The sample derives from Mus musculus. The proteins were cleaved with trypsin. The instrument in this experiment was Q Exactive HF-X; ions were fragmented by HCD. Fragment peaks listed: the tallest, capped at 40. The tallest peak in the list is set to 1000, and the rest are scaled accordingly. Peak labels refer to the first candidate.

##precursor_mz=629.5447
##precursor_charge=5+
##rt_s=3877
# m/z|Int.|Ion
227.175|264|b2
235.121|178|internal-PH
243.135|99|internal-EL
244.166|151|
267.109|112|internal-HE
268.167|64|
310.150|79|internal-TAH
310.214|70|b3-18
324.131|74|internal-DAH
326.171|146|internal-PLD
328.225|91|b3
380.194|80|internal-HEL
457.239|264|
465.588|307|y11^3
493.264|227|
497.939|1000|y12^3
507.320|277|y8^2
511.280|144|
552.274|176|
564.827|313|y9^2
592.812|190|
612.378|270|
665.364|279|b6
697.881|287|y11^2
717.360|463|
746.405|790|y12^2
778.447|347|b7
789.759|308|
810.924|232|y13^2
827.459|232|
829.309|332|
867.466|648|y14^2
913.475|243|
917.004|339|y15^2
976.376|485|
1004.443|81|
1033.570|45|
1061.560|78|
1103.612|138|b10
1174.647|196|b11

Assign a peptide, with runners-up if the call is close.
LLTAHELPLDAHVLEPHEDLQRLQLSR
Posterior probability: 99%

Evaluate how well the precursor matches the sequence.
Calc. m/z 629.5450, error -0.5 ppm.

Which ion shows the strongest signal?
The annotation at m/z 497.939 is y12^3, which stands for the last 12 residues (PHEDLQRLQLSR), charge 3+.

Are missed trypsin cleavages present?
Number missed: 1, directly after R22.